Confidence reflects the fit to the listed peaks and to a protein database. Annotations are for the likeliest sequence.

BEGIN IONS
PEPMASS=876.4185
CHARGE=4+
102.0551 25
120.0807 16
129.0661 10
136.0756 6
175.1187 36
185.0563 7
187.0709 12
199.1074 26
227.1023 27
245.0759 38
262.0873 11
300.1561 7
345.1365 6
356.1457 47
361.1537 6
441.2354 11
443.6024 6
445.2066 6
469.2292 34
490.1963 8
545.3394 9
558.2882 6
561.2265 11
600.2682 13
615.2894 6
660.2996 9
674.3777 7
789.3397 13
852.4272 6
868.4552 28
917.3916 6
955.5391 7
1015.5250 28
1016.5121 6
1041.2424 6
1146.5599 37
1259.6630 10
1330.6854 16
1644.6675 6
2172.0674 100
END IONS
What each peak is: imm. E = 102.0551, imm. F = 120.0807, internal AG = 129.0661, y1 = 175.1187, b2 = 187.0709, internal PE-CO = 199.1074, internal PE = 227.1023, internal DE = 245.0759, b3 = 300.1561, internal PEE = 356.1457, internal NM(ox)V = 361.1537, internal MLEA = 445.2066, internal PEEI = 469.2292, internal NM(ox)VE = 490.1963, y4 = 545.3394, b5 = 561.2265, internal PEEIM = 600.2682, b6 = 660.2996, y5 = 674.3777, b7 = 789.3397, y14^2 = 852.4272, y7 = 868.4552, b9 = 917.3916, y8 = 1015.5250, y9 = 1146.5599, y10 = 1259.6630, y11 = 1330.6854, y18 = 2172.0674
Peptide call: DAINM(ox)VEAGADEVPEEIMLEAIMFGHEEIKR (very strong)
Mods: oxidation on M5
Mass error: -0.5 ppm
Backbone bonds with an ion: 16 of 30
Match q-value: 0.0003
Protein's organism: Bacillus subtilis
Residues the ladder does not order: D1-A2, N4-M5, A8-G9, A10-V13, P14-I17, M18-E20, G25-H26, E28-K30

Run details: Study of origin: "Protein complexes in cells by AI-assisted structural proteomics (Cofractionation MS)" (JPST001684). Material from Bacillus subtilis subsp. subtilis str. 168 was analysed. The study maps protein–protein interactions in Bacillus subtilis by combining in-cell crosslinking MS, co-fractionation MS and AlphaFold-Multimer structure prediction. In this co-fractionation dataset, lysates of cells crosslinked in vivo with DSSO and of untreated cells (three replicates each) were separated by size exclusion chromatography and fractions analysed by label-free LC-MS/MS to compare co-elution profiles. Peptides were produced with trypsin as the protease. Instrument = Q Exactive.